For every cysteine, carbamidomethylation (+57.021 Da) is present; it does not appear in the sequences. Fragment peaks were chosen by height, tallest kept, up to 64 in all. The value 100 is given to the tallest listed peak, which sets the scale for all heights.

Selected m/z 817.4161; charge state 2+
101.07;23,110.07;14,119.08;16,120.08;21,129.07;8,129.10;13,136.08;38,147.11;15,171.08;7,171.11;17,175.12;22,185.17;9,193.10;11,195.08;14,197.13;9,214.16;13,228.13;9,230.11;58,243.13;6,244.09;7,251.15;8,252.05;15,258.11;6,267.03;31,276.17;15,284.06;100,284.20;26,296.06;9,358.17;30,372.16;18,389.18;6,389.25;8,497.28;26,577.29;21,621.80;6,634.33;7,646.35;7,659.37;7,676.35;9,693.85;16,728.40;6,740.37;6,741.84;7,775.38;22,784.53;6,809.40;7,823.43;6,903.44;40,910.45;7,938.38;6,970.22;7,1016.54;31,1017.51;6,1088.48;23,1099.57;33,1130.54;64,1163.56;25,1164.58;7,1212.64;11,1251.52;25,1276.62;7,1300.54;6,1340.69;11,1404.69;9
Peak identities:
  175.12 y1 +R
  276.17 y2 +T
  389.25 y3 +I
  646.35 y5 +QE
  775.38 y6 +E
  903.44 y7 +Q
  1016.54 y8 +L
  1163.56 y9 +M[Oxidation]
  1404.69 y11 +QI
  230.11 b2 +TQ
  358.17 b3 +Q
  693.85 y11-H2O²⁺
  389.18 QIM[Oxidation] internal
  101.07 imm Q
Best candidate: TQQIM[Oxidation]LQEQEITR 0.99
Bond coverage: 10 of 12
From protein: Flotillin-1b isoform X1 (flot1b, A0AC58HF97)
Residues: 262-274
Species: Danio rerio
Measured neutral mass: 1632.818 Da
Residues whose order the peaks leave open: T1-Q2, Q9-E10

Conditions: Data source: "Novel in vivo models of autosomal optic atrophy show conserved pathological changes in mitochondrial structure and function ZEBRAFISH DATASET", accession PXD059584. Sample species: Danio rerio. Conditions of this sample: material: larval heads. Enzyme: trypsin. Spectra were acquired on Q Exactive. Fragment peaks have been charge-reduced to 1+ wherever their charge could be determined.